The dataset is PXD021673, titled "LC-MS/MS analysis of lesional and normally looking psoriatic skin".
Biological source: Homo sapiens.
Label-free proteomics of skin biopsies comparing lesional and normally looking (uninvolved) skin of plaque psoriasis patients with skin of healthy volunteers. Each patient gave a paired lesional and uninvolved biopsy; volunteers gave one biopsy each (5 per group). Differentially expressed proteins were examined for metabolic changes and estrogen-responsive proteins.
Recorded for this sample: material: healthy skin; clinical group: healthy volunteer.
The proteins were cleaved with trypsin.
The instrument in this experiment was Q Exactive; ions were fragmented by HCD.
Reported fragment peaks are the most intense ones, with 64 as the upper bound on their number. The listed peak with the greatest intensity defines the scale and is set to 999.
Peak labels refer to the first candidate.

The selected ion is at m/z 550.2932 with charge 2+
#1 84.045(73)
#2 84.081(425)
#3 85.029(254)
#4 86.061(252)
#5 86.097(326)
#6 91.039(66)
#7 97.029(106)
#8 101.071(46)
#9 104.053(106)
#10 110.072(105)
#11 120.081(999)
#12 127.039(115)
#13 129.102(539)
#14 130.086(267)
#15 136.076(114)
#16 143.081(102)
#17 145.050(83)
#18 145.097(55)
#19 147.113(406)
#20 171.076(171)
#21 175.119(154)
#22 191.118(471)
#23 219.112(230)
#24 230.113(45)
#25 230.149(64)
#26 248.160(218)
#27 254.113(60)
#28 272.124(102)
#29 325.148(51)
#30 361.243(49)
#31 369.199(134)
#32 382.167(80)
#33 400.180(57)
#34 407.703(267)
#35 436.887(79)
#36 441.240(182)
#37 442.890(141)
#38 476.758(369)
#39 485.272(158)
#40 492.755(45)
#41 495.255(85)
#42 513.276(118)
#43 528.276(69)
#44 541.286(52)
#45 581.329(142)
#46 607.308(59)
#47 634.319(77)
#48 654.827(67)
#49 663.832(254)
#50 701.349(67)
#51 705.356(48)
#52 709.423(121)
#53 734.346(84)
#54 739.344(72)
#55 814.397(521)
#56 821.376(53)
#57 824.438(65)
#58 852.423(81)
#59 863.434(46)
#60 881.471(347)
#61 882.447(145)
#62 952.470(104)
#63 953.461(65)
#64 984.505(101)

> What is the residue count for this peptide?
It contains 10 residues.

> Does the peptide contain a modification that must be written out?
None.

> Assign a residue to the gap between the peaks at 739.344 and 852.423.
A gap of 113.079 fits leucine or isoleucine (L/I), residue mass 113.084.

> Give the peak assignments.
84.081 = immonium K-NH3, 86.097 = immonium L/I, 120.081 = immonium F, 129.102 = y1-H2O, 130.086 = y1-NH3, 136.076 = immonium Y, 147.113 = y1, 191.118 = a2, 219.112 = b2, 230.149 = y2-H2O, 248.160 = y2, 361.243 = y3, 441.240 = y8^2, 476.758 = y9^2, 541.286 = precursor-H2O^2, 581.329 = y5, 709.423 = y6, 739.344 = b7, 852.423 = b8, 881.471 = y8

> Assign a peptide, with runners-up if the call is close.
FAGDKGYLTK [very strong, 99%]

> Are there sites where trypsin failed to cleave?
Yes, 1: after K5.